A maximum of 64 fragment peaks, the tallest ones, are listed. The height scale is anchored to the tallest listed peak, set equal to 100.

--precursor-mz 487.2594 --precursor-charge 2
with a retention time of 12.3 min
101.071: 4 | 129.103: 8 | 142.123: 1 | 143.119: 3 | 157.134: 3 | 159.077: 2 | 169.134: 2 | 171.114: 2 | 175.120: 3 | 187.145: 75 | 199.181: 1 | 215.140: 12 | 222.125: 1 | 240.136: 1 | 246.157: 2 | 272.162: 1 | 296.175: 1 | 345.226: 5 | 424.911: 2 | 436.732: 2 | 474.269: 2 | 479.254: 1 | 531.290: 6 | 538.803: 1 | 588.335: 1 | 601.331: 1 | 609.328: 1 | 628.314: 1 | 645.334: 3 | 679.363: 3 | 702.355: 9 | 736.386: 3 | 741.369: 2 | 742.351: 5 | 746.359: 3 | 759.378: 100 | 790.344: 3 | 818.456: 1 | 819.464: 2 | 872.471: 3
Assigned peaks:
143.119  int. LG-CO
171.114  int. LG
175.120  y1
187.145  a2
215.140  b2
272.162  b3
345.226  y3
436.732  y9++
474.269  y4
531.290  y5
628.314  y6-NH3
645.334  y6
702.355  y7
741.369  y8-H2O
742.351  y8-NH3
759.378  y8
Ranking:
  TLGGNGEGLR (confidence 0.99)
Chemical formula: C39H68N14O15; Calculated mass: 972.4989 Da; Bond coverage: 8 of 9; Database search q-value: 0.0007; Observed mass: 972.504 Da; Cleavage: one end was not made by the enzyme; Residues the ladder does not order: G8-L9

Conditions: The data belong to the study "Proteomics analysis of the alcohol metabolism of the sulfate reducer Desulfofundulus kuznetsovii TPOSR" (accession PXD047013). The biological material was derived from Desulfofundulus sp. TPOSR. Experimental condition: strain: TPOSR (DSM 110707); genome: GCF_011393055.1; material: cells; time: mid-exponential phase. The proteins had been digested by trypsin. Mass spectrometer Orbitrap Exploris 480, fragmentation HCD.